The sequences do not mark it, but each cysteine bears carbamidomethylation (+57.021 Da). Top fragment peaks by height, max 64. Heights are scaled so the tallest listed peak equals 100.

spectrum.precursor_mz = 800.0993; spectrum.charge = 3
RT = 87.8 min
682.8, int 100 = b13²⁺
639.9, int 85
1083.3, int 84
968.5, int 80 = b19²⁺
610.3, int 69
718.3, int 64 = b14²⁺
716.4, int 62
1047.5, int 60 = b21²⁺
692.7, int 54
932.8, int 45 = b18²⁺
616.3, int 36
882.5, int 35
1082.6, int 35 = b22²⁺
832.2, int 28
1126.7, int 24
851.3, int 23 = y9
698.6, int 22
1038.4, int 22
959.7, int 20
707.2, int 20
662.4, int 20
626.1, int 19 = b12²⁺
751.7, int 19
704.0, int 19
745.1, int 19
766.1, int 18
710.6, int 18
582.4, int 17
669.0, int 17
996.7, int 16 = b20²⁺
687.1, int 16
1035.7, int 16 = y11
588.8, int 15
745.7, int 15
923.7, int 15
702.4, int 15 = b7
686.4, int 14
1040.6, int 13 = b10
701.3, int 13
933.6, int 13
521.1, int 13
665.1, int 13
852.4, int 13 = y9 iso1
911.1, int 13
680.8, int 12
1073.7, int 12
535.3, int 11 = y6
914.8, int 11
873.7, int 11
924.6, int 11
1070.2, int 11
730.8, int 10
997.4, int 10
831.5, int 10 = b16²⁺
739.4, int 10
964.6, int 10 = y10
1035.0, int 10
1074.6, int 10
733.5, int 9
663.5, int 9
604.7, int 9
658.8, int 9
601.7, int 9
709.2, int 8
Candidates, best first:
  GVDKSSKPQLPLIAINTTAGTASE (confident)
Calculated monoisotopic mass: 2397.2751 Da | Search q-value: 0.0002 | Taxon: Schizosaccharomyces pombe | Residues whose order the peaks leave open: G1-K7, P8-L10, P11-L12, S23-E24

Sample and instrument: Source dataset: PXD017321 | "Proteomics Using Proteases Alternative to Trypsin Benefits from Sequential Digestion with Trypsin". This one is from Schizosaccharomyces pombe OY26. Conditions of this sample: strain: oy26; material: whole cell lysate; extract: in-gel digest with GluC. The protease used was Glu-C. Fragmentation by CID; spectra measured on LTQ Orbitrap Elite. Fragment masses are of low resolution, good to about 0.5 m/z.